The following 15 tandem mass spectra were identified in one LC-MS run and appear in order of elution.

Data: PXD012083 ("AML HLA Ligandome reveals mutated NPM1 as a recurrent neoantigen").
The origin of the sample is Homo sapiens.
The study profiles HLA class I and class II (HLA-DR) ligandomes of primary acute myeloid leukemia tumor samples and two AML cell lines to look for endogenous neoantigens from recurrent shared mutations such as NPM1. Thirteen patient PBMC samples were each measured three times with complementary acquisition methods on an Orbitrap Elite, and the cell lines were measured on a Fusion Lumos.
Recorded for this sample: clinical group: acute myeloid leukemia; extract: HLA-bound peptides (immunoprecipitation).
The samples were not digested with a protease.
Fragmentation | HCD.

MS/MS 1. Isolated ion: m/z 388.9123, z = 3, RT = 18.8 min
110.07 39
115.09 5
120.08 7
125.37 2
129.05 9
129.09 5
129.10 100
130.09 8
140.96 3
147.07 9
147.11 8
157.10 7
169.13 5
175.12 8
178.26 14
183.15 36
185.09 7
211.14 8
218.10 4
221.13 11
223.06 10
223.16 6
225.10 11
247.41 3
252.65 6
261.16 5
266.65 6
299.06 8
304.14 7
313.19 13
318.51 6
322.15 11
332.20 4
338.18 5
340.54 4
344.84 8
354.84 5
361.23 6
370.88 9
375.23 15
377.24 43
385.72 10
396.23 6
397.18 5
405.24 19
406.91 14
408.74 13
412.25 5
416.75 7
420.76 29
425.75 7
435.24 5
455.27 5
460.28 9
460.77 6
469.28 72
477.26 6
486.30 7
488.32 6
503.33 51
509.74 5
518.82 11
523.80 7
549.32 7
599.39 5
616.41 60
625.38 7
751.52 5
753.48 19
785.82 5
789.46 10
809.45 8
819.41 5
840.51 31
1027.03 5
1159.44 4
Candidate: KVPSHLLRSK [0.99]
Molecular formula: C52H93N17O13; Calculated mass: 1163.7139 Da; Cleavages seen: 7 of 9; Source protein: Double-stranded RNA-specific editase 1 (ADARB1, P78563); Species: Homo sapiens; Residues whose order the peaks leave open: L7-S9
Marked peaks: 147.11 y1+, 503.33 y4+, 616.41 y5+, 753.48 y6+, 377.24 y6++, 840.51 y7+, 420.76 y7++, 469.28 y8++, 313.19 y8+++, 518.82 y9++, 412.25 b4+, 549.32 b5+, 129.10 y1-H2O+, 130.09 y1-NH3+, 486.30 y4-NH3+, 599.39 y5-NH3+, 460.28 y8-H2O++, 460.77 y8-NH3++, 211.14 b2-NH3+, 266.65 b5-NH3++, 157.10 int PS-CO, 185.09 int PS, 225.10 int SH, 304.14 int PSH-H2O, 322.15 int PSH, 338.18 int SHL, 435.24 int PSHL, 110.07 immonium H

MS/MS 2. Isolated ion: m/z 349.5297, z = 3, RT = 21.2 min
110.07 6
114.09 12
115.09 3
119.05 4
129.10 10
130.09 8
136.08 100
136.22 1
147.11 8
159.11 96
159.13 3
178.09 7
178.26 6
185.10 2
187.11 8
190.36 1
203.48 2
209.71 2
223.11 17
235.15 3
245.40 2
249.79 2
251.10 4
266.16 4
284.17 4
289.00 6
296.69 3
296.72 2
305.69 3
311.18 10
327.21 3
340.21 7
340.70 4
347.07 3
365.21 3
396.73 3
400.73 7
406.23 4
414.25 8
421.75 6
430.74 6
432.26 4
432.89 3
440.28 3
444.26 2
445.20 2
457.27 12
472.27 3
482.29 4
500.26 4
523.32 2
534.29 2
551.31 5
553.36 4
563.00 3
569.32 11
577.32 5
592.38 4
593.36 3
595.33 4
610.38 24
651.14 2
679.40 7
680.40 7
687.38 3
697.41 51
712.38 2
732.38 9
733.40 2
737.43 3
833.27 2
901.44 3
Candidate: SVYSGIRHK [0.99]
Molecular formula: C46H75N15O13; Calculated mass: 1045.5669 Da; Cleavages seen: 7 of 8; Source protein: Inositol polyphosphate-5-phosphatase A (INPP5A, Q14642); Species: Homo sapiens; Residues whose order the peaks leave open: S1-V2
Marked peaks: 147.11 y1+, 284.17 y2+, 440.28 y3+, 553.36 y4+, 610.38 y5+, 305.69 y5++, 697.41 y6+, 430.74 y7++, 187.11 b2+, 129.10 y1-H2O+, 130.09 y1-NH3+, 266.16 y2-H2O+, 679.40 y6-H2O+, 340.21 y6-H2O++, 159.11 a2+, 223.11 int YS-CO, 251.10 int YS, 327.21 int GIR, 414.25 int SGIR, 110.07 immonium H, 136.08 immonium Y

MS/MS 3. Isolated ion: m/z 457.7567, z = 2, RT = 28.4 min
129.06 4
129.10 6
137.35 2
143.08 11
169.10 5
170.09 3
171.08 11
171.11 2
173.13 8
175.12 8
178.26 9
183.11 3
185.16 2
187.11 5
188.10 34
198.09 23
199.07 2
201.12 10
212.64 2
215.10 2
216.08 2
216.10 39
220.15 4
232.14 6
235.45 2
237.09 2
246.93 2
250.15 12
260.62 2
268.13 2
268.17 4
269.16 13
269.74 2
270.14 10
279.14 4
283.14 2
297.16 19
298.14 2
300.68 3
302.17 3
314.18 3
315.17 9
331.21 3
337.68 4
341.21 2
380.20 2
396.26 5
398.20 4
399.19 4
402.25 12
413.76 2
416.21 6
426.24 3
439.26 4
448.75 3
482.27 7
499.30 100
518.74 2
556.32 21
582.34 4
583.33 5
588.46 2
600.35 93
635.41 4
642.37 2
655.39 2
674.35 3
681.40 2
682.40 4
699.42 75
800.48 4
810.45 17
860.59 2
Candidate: NTVTPAVGR [0.99]
Molecular formula: C38H67N13O13; Calculated mass: 913.4981 Da; Cleavages seen: 7 of 8; Source protein: Borealin (CDCA8, Q53HL2); Species: Homo sapiens; Residues whose order the peaks leave open: N1-T2
Marked peaks: 175.12 y1+, 232.14 y2+, 331.21 y3+, 402.25 y4+, 499.30 y5+, 250.15 y5++, 600.35 y6+, 300.68 y6++, 699.42 y7+, 216.10 b2+, 315.17 b3+, 416.21 b4+, 314.18 y3-NH3+, 482.27 y5-NH3+, 582.34 y6-H2O+, 583.33 y6-NH3+, 681.40 y7-H2O+, 341.21 y7-H2O++, 198.09 b2-H2O+, 199.07 b2-NH3+, 297.16 b3-H2O+, 298.14 b3-NH3+, 398.20 b4-H2O+, 399.19 b4-NH3+, 188.10 a2+, 448.75 precursor-H2O++, 169.10 int PA, 171.11 int AV, 173.13 int TV-CO, 183.11 int TV-H2O, 201.12 int TV, 268.17 int PAV, 270.14 int TPA, 302.17 int TVT

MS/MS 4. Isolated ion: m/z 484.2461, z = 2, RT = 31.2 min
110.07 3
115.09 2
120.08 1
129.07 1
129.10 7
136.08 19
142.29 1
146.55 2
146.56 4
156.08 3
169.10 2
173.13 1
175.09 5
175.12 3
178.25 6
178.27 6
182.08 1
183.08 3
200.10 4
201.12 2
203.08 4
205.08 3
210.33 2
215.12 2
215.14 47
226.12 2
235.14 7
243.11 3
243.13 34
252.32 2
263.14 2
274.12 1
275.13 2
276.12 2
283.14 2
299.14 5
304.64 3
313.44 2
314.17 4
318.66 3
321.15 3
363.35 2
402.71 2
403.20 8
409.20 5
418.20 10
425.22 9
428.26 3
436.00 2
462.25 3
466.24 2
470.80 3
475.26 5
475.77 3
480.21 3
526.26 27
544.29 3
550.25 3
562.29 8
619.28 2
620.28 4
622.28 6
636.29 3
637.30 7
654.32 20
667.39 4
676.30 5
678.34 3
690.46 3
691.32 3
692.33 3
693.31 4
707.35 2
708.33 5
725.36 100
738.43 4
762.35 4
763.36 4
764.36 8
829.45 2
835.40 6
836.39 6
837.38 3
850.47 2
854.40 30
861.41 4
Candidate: LEAQTSRY [0.99]
Molecular formula: C41H66N12O15; Calculated mass: 966.4771 Da; Cleavages seen: 6 of 7; Source protein: Eukaryotic translation initiation factor 2-alpha kinase 1 (EIF2AK1, Q9BQI3); Species: Homo sapiens; Residues whose order the peaks leave open: S6-R7
Marked peaks: 182.08 y1+, 425.22 y3+, 526.26 y4+, 654.32 y5+, 725.36 y6+, 854.40 y7+, 243.13 b2+, 314.17 b3+, 321.15 y2-NH3+, 637.30 y5-NH3+, 318.66 y5-H2O++, 707.35 y6-H2O+, 708.33 y6-NH3+, 836.39 y7-H2O+, 837.38 y7-NH3+, 215.14 a2+, 200.10 int AQ, 136.08 immonium Y

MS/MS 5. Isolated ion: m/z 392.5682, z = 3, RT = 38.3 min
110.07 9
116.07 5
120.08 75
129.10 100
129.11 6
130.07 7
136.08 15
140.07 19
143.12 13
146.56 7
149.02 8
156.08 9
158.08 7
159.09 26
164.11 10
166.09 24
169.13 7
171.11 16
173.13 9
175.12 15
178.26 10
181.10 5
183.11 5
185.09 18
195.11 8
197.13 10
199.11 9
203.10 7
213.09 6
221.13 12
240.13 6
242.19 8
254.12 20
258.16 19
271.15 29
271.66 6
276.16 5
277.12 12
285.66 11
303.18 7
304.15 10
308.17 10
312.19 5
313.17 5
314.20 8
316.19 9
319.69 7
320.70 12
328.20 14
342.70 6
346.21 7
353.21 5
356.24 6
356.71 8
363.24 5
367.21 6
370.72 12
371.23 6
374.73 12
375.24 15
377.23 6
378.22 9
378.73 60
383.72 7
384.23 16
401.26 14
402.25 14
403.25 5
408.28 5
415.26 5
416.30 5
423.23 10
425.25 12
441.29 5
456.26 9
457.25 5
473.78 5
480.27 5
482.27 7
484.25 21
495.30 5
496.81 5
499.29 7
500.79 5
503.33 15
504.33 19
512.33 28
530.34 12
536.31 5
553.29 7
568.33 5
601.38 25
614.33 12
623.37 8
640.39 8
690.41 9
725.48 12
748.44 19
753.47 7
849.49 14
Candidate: NRLKQIKEF [0.99]
Molecular formula: C53H90N16O14; Calculated mass: 1174.6822 Da; Cleavages seen: 7 of 8; Source protein: Splicing factor 3A subunit 3 (SF3A3, Q12874); Species: Homo sapiens; Residues whose order the peaks leave open: N1-R2
Marked peaks: 166.09 y1+, 423.23 y3+, 536.31 y4+, 271.15 b2+, 384.23 b3+, 512.33 b4+, 640.39 b5+, 320.70 b5++, 753.47 b6+, 377.23 b6++, 441.29 b7++, 277.12 y2-H2O+, 254.12 b2-NH3+, 367.21 b3-NH3+, 495.30 b4-NH3+, 623.37 b5-NH3+, 496.81 b8-H2O++, 356.24 a3+, 725.48 a6+, 371.23 int IKE, 120.08 immonium F, 129.11 immonium R

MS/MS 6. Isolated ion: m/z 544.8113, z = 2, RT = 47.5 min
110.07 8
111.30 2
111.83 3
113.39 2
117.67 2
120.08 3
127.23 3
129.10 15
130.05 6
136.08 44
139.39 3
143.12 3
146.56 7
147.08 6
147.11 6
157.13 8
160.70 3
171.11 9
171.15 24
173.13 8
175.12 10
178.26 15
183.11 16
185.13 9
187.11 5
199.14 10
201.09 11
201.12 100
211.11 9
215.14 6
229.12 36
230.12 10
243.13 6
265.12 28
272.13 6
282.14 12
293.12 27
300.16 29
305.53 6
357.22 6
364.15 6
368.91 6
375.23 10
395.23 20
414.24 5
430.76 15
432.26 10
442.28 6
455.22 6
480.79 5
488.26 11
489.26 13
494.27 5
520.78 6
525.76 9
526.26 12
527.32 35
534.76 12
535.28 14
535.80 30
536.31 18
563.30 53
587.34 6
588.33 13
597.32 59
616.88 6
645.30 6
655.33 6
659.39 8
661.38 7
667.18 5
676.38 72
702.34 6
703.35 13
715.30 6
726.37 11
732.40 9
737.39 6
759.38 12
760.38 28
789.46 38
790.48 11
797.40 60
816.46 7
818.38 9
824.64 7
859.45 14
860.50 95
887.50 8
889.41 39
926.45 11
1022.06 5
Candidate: EVALIMREK [0.99]
Molecular formula: C47H85N13O14S; Calculated mass: 1087.6060 Da; Cleavages seen: 6 of 8; Source protein: KAT8 regulatory NSL complex subunit 2 (KANSL2, Q9H9L4); Species: Homo sapiens; Residues whose order the peaks leave open: E1-V2, R7-E8
Marked peaks: 147.11 y1+, 432.26 y3+, 563.30 y4+, 676.38 y5+, 789.46 y6+, 395.23 y6++, 860.50 y7+, 430.76 y7++, 229.12 b2+, 300.16 b3+, 129.10 y1-H2O+, 414.24 y3-H2O+, 211.11 b2-H2O+, 282.14 b3-H2O+, 201.12 a2+, 535.80 precursor-H2O++

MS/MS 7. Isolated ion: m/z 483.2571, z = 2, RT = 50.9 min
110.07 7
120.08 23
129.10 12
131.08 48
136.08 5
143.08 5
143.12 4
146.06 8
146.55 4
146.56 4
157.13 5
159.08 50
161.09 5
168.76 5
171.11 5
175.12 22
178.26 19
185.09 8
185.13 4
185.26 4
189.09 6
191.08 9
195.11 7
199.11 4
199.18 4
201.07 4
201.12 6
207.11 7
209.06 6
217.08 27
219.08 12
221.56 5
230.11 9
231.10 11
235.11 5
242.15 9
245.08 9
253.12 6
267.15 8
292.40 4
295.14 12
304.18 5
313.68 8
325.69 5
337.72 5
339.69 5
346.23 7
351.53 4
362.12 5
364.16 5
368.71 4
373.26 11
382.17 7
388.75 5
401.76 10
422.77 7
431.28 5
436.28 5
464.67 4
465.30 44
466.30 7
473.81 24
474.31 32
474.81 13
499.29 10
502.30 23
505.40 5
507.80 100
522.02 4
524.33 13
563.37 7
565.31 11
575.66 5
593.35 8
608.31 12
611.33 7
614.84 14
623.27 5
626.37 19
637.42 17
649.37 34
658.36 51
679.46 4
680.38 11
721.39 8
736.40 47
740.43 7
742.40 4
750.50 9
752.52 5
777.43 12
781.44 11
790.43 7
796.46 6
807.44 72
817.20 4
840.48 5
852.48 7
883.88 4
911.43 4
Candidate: SAASFEVVR [0.99]
Molecular formula: C42H68N12O14; Calculated mass: 964.4978 Da; Cleavages seen: 6 of 8; Source protein: Zinc finger protein 106 (ZNF106, Q9H2Y7); Species: Homo sapiens; Residues whose order the peaks leave open: S1-A2
Marked peaks: 175.12 y1+, 373.26 y3+, 502.30 y4+, 649.37 y5+, 736.40 y6+, 807.44 y7+, 159.08 b2+, 230.11 b3+, 131.08 a2+, 120.08 immonium F

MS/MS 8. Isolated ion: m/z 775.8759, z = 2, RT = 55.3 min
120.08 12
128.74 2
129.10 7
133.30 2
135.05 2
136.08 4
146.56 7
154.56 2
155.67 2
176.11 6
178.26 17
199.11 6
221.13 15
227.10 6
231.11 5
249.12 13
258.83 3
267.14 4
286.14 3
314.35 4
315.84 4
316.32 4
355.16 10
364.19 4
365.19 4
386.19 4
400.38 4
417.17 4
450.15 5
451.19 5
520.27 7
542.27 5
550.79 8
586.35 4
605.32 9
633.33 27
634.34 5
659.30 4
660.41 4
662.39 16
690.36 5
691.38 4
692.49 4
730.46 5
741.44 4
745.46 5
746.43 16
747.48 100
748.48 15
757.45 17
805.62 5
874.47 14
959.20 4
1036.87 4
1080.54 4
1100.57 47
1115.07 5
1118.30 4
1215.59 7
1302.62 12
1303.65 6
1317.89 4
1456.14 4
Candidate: FTSDPEQIGSNVTR [0.90]
Molecular formula: C65H103N19O25; Calculated mass: 1549.7372 Da; Cleavages seen: 6 of 13; Source protein: RalBP1-associated Eps domain-containing protein 1 (REPS1, Q96D71); Species: Homo sapiens; Residues whose order the peaks leave open: F1-T2, P5-E6, G9-R14
Marked peaks: 633.33 y6+, 746.43 y7+, 874.47 y8+, 1100.57 y10+, 550.79 y10++, 1215.59 y11+, 1302.62 y12+, 249.12 b2+, 451.19 b4+, 542.27 y10-NH3++, 231.11 b2-H2O+, 221.13 a2+, 355.16 int PEQ, 120.08 immonium F

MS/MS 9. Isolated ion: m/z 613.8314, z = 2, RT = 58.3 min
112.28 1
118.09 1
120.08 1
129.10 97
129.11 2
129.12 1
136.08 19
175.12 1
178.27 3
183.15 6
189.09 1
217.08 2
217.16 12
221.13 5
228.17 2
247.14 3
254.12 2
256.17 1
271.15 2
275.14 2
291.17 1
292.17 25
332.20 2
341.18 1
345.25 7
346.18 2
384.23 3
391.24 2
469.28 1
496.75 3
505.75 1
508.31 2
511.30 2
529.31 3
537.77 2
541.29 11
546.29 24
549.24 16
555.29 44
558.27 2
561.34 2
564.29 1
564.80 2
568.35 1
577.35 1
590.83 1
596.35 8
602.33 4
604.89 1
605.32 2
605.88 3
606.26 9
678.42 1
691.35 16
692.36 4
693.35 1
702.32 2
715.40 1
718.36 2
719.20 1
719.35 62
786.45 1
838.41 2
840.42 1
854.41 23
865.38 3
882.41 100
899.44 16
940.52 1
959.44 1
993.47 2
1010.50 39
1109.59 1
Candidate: NRYDGIYKVV [0.99]
Molecular formula: C56H87N15O16; Calculated mass: 1225.6455 Da; Cleavages seen: 7 of 9; Residues whose order the peaks leave open: N1-R2, Y3-D4
Marked peaks: 118.09 y1+, 217.16 y2+, 345.25 y3+, 508.31 y4+, 678.42 y6+, 271.15 b2+, 549.24 b4+, 606.26 b5+, 719.35 b6+, 882.41 b7+, 1010.50 b8+, 505.75 b8++, 555.29 b9++, 254.12 b2-NH3+, 702.32 b6-NH3+, 865.38 b7-NH3+, 993.47 b8-NH3+, 496.75 b8-H2O++, 546.29 b9-H2O++, 691.35 a6+, 854.41 a7+, 605.32 precursor-NH3++, 228.17 int KV, 292.17 int YK, 391.24 int YKV, 129.11 immonium R, 136.08 immonium Y

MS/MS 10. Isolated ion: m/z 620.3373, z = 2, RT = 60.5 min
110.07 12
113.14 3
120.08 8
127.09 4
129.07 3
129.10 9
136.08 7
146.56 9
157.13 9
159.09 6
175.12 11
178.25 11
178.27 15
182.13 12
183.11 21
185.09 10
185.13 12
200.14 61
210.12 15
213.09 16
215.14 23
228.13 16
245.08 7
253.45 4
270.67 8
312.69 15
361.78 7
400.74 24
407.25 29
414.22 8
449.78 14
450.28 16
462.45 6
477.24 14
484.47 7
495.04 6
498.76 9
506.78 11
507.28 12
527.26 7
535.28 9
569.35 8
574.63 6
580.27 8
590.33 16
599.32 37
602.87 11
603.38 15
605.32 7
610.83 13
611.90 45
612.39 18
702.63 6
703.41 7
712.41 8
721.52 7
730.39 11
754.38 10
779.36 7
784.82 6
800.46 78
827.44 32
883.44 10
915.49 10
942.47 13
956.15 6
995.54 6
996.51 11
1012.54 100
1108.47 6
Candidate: QVPDPLLSSQR [0.99]
Molecular formula: C53H90N16O18; Calculated mass: 1238.6619 Da; Cleavages seen: 7 of 10; Source protein: Rho GTPase-activating protein 30 (ARHGAP30, Q7Z6I6); Species: Homo sapiens; Residues whose order the peaks leave open: Q1-V2, S8-Q10
Marked peaks: 175.12 y1+, 477.24 y4+, 590.33 y5+, 703.41 y6+, 800.46 y7+, 400.74 y7++, 915.49 y8+, 1012.54 y9+, 506.78 y9++, 228.13 b2+, 210.12 b2-H2O+, 200.14 a2+, 507.28 y9++ isotope

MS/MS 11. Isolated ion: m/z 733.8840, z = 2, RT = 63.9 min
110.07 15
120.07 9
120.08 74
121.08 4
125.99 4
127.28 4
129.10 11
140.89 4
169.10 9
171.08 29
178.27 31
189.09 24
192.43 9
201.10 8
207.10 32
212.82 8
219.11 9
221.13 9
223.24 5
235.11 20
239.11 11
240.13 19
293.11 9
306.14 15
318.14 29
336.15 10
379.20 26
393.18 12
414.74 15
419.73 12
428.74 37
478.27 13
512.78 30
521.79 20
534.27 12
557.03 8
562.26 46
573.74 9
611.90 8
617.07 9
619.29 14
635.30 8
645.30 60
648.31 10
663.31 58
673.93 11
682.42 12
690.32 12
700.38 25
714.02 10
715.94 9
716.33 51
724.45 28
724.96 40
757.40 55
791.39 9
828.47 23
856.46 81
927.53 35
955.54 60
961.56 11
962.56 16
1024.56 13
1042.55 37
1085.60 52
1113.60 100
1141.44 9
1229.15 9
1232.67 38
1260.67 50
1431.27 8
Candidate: RLSNTQGVVSAFST [0.99]
Molecular formula: C62H103N19O22; Calculated mass: 1465.7525 Da; Cleavages seen: 8 of 13; Source protein: ATP synthase peripheral stalk subunit OSCP, mitochondrial (ATP5PO, P48047); Species: Homo sapiens; Residues whose order the peaks leave open: R1-Q6
Marked peaks: 120.07 y1+, 207.10 y2+, 700.38 b6+, 757.40 b7+, 379.20 b7++, 856.46 b8+, 428.74 b8++, 955.54 b9+, 478.27 b9++, 1042.55 b10+, 521.79 b10++, 1113.60 b11+, 1260.67 b12+, 189.09 y2-H2O+, 336.15 y3-H2O+, 419.73 b8-H2O++, 1024.56 b10-H2O+, 512.78 b10-H2O++, 828.47 a8+, 1085.60 a11+, 219.11 int AF, 235.11 int FS, 306.14 int SAF, 393.18 int SAFS, 120.08 immonium F, 121.08 immonium F isotope

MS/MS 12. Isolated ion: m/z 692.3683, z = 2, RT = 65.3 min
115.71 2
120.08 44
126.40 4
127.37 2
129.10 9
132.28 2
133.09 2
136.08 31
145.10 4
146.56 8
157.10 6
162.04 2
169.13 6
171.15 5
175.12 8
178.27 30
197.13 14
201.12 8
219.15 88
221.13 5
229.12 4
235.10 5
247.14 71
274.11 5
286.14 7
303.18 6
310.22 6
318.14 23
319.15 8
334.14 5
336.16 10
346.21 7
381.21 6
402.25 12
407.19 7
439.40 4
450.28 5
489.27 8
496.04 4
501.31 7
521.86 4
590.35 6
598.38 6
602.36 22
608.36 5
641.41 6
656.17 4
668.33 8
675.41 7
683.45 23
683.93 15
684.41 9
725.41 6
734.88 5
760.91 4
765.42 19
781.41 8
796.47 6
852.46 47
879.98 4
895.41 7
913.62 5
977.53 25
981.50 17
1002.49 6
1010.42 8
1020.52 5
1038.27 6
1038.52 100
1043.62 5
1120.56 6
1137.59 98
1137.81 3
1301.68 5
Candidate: FVVGESYTVVQR [0.99]
Molecular formula: C63H98N16O19; Calculated mass: 1382.7194 Da; Cleavages seen: 10 of 11; Source protein: Inositol-tetrakisphosphate 1-kinase (ITPK1, Q13572); Species: Homo sapiens; Residues whose order the peaks leave open: F1-V2
Marked peaks: 175.12 y1+, 303.18 y2+, 402.25 y3+, 501.31 y4+, 602.36 y5+, 765.42 y6+, 852.46 y7+, 981.50 y8+, 1038.52 y9+, 1137.59 y10+, 247.14 b2+, 346.21 b3+, 1020.52 y9-H2O+, 1120.56 y10-NH3+, 219.15 a2+, 129.10 int VG-CO, 157.10 int VG, 201.12 int TV, 274.11 int GES, 286.14 int VGE, 120.08 immonium F, 136.08 immonium Y

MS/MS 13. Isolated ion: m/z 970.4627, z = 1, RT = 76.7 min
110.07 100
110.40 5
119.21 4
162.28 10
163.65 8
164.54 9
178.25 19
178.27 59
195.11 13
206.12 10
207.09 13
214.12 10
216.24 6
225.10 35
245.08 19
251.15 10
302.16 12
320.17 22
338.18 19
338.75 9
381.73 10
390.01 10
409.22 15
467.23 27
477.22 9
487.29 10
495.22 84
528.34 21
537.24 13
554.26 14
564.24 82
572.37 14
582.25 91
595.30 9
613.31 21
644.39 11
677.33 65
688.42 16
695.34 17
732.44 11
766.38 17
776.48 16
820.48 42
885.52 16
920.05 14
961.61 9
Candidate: DEIHSIAW [0.99]
Molecular formula: C44H63N11O14; Calculated mass: 969.4556 Da; Cleavages seen: 6 of 7; Source protein: Gem-associated protein 5 (GEMIN5, Q8TEQ6); Species: Homo sapiens; Residues whose order the peaks leave open: D1-E2
Marked peaks: 613.31 y5+, 245.08 b2+, 495.22 b4+, 582.25 b5+, 695.34 b6+, 766.38 b7+, 595.30 y5-H2O+, 564.24 b5-H2O+, 677.33 b6-H2O+, 467.23 a4+, 554.26 a5+, 207.09 int HS-H2O, 225.10 int HS, 251.15 int IH, 320.17 int IHS-H2O, 338.18 int IHS, 409.22 int HSIA, 110.07 immonium H

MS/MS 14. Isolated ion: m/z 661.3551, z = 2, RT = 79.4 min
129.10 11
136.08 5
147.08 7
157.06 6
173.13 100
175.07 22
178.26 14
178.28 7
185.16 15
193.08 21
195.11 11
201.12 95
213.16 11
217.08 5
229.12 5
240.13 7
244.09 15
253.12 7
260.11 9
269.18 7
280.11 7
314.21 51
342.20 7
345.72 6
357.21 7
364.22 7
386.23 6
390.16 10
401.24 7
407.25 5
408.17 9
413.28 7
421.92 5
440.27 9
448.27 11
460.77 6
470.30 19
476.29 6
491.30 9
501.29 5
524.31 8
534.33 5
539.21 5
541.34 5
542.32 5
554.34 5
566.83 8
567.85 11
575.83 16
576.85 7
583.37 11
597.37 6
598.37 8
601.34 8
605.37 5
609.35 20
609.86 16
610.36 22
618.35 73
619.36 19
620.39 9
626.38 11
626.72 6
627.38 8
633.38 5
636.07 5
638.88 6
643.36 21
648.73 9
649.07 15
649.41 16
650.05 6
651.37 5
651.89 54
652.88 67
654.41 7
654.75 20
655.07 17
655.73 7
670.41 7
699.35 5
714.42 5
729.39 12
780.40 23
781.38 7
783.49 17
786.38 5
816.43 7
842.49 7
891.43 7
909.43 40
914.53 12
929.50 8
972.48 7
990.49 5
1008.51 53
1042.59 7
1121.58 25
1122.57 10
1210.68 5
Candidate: SLIVEKIMQSSS [0.99]
Molecular formula: C56H100N14O20S; Calculated mass: 1320.6959 Da; Cleavages seen: 9 of 11; Source protein: 60 kDa heat shock protein, mitochondrial (HSPD1, P10809); Species: Homo sapiens; Residues whose order the peaks leave open: S1-L2
Marked peaks: 193.08 y2+, 280.11 y3+, 408.17 y4+, 539.21 y5+, 780.40 y7+, 909.43 y8+, 1008.51 y9+, 1121.58 y10+, 201.12 b2+, 314.21 b3+, 413.28 b4+, 542.32 b5+, 670.41 b6+, 783.49 b7+, 914.53 b8+, 1042.59 b9+, 175.07 y2-H2O+, 390.16 y4-H2O+, 891.43 y8-H2O+, 990.49 y9-H2O+, 524.31 b5-H2O+, 173.13 a2+, 342.20 int IVE, 357.21 int VEK, 470.30 int IVEK, 501.29 int KIMQ

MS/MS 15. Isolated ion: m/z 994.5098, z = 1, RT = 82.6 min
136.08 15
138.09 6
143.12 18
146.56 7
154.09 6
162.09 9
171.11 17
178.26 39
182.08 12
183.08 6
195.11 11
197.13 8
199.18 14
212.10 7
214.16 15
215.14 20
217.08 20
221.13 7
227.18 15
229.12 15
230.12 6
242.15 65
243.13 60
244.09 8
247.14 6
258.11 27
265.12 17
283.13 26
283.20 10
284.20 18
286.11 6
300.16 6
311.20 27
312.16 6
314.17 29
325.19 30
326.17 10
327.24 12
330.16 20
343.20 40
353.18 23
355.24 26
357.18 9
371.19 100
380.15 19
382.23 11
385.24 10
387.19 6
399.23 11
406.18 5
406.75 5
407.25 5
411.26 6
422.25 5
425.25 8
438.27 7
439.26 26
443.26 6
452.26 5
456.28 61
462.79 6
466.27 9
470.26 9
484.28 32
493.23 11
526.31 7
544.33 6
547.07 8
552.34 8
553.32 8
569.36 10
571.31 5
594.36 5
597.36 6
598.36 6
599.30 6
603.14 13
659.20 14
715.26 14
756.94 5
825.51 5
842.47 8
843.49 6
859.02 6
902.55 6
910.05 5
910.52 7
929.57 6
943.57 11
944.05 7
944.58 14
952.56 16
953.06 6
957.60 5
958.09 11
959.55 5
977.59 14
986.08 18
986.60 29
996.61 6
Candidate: LEAGILDTY [0.99]
Molecular formula: C45H71N9O16; Calculated mass: 993.5019 Da; Cleavages seen: 7 of 8; Source protein: T-complex protein 1 subunit theta (CCT8, P50990); Species: Homo sapiens; Residues whose order the peaks leave open: L1-E2
Marked peaks: 182.08 y1+, 283.13 y2+, 243.13 b2+, 314.17 b3+, 371.19 b4+, 484.28 b5+, 597.36 b6+, 265.12 y2-H2O+, 380.15 y3-H2O+, 493.23 y4-H2O+, 353.18 b4-H2O+, 466.27 b5-H2O+, 215.14 a2+, 343.20 a4+, 456.28 a5+, 242.15 int AGI, 258.11 int EAG, 284.20 int GIL, 312.16 int LDT-H2O, 330.16 int LDT, 355.24 int AGIL, 136.08 immonium Y